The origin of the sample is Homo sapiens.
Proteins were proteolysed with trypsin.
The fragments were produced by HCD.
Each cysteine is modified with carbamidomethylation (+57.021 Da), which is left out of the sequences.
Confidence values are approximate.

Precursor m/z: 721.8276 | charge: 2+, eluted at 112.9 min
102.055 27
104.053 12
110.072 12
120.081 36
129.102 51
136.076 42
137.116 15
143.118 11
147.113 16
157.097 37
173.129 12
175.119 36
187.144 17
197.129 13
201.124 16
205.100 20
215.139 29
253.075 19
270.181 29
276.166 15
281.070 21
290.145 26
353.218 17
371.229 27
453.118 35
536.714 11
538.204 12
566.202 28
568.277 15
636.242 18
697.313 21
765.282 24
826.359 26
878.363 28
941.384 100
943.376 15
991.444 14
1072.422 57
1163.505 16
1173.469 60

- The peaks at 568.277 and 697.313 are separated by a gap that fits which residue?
  Subtraction gives 129.036, which matches the residue mass of glutamate (E) (129.043).

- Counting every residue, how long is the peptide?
  A total of 12 residues.

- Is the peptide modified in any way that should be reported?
  Yes, it is modified: deamidation on N6.

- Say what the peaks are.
  imm. E	102.06
imm. M	104.05
a2	129.10
imm. Y	136.08
b2	157.10
y1	175.12
internal IT-CO	187.14
internal IT-H2O	197.13
internal IT	215.14
b3	270.18
y2	276.17
b4-H2O	353.22
b4	371.23
y8^2+	536.71
y4	568.28
y5	697.31
y6	826.36
y7	941.38
y8	1072.42
y9	1173.47

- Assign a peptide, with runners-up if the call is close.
  GVITMN[+0.9840]EEYETR (secure)

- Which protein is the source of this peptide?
  Phosphatidylglycerophosphatase and protein-tyrosine phosphatase 1 (PTPMT1, Q8WUK0), residues 67 to 78.

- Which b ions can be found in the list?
  b2, b3 and b4.

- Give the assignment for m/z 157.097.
  For m/z 157.097, the assignment is b2: the first 2 residues (GV), charge 1+.